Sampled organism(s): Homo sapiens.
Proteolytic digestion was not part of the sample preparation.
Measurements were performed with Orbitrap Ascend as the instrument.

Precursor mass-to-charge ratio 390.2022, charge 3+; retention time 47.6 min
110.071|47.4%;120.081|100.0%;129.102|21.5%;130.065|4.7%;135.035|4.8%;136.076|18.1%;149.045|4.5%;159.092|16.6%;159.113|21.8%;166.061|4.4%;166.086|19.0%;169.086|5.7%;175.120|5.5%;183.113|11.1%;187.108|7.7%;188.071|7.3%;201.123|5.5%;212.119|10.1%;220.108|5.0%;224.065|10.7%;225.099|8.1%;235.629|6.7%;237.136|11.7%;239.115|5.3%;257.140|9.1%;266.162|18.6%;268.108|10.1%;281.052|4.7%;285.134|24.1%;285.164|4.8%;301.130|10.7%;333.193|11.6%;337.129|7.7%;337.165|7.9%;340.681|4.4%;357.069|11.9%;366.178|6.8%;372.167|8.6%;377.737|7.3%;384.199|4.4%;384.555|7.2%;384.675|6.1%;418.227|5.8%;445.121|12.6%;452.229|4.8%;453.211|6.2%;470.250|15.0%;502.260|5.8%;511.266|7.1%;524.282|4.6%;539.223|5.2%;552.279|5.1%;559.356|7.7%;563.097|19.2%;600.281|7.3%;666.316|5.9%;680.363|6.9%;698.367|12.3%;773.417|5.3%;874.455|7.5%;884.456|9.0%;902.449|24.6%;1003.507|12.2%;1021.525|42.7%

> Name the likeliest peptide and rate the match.
FHSVEVHKW [very high, 99%]

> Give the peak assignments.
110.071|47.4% Imm-H;120.081|100.0% Imm-F;129.102|21.5% ?;130.065|4.7% ?;135.035|4.8% ?;136.076|18.1% ?;149.045|4.5% ?;159.092|16.6% Imm-W;159.113|21.8% SV-CO internal;166.061|4.4% ?;166.086|19.0% ?;169.086|5.7% ?;175.120|5.5% ?;183.113|11.1% ?;187.108|7.7% SV internal;188.071|7.3% ?;201.123|5.5% ?;212.119|10.1% ?;220.108|5.0% ?;224.065|10.7% ?;225.099|8.1% HS internal;235.629|6.7% y3++;237.136|11.7% VH internal;239.115|5.3% ?;257.140|9.1% a2;266.162|18.6% HK internal;268.108|10.1% ?;281.052|4.7% ?;285.134|24.1% b2;285.164|4.8% y4++;301.130|10.7% ?;333.193|11.6% y2;337.129|7.7% ?;337.165|7.9% ?;340.681|4.4% y5-H2O++;357.069|11.9% ?;366.178|6.8% EVH internal;372.167|8.6% b3;377.737|7.3% ?;384.199|4.4% p-H2O+++;384.555|7.2% ?;384.675|6.1% ?;418.227|5.8% ?;445.121|12.6% ?;452.229|4.8% ?;453.211|6.2% HSVE internal;470.250|15.0% y3;502.260|5.8% y8-H2O++;511.266|7.1% y8++;524.282|4.6% ?;539.223|5.2% ?;552.279|5.1% ?;559.356|7.7% ?;563.097|19.2% ?;600.281|7.3% b5;666.316|5.9% ?;680.363|6.9% ?;698.367|12.3% y5;773.417|5.3% ?;874.455|7.5% ?;884.456|9.0% y7;902.449|24.6% ?;1003.507|12.2% y8-H2O;1021.525|42.7% y8

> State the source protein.
Protein Aster-A (GRAMD1A, Q96CP6), residues 673 to 681.

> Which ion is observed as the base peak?
m/z 120.081 is due to Imm-F, that is, the immonium ion of phenylalanine.